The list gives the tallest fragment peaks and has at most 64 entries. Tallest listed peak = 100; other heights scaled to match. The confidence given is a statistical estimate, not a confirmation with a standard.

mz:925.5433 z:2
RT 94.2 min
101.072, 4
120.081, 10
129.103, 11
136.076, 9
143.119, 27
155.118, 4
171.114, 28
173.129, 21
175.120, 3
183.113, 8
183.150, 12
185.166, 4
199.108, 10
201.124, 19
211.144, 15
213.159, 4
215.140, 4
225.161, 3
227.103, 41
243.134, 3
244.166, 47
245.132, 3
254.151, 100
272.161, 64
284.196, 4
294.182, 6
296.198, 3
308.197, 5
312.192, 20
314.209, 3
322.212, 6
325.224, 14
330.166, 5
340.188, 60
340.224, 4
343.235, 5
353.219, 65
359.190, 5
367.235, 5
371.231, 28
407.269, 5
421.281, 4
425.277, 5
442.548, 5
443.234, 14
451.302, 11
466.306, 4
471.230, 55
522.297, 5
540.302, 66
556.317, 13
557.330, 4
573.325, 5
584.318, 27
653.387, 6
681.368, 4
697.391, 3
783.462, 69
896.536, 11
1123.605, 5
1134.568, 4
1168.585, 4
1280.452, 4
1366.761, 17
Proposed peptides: {"GITVLPEIMIPLTIDPK": "99%"}
Modifications: none; Monoisotopic mass: 1849.0635 Da; Precursor mass error: +4.6 ppm; Bonds covered: 9 of 16; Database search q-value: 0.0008
Peak annotations: [(129.103, "y1-18"), (143.119, "a2"), (171.114, "b2"), (173.129, "int TV-28"), (183.113, "int TV-18"), (183.150, "int LP-28"), (185.166, "int VL-28"), (199.108, "int PE-28"), (201.124, "int TV"), (211.144, "int LP"), (213.159, "int VL"), (215.140, "int IT"), (227.103, "int PE"), (243.134, "int EI"), (244.166, "y2"), (245.132, "int IM"), (254.151, "b3-18"), (272.161, "b3"), (294.182, "int PLT-18"), (296.198, "int ITV-18"), (312.192, "int PLT"), (314.209, "int ITV"), (330.166, "int TID"), (340.188, "int LPE"), (343.235, "a4"), (353.219, "b4-18"), (359.190, "y3"), (371.231, "b4"), (425.277, "int IPLT"), (466.306, "b5-18"), (471.230, "int PEIM"), (540.302, "int PLTID"), (573.325, "y5"), (681.368, "int PEIMIP"), (783.462, "y7"), (896.536, "y8"), (1366.761, "y12")]

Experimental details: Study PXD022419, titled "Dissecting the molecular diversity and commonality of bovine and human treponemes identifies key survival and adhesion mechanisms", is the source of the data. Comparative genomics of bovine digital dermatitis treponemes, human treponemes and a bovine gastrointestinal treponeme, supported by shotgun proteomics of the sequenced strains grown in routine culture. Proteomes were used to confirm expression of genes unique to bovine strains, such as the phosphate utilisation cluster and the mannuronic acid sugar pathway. Sample details: organism: Treponema sp. T19; material: cell pellet. The proteins underwent trypsin digestion. The experiment used Q Exactive as its mass spectrometer.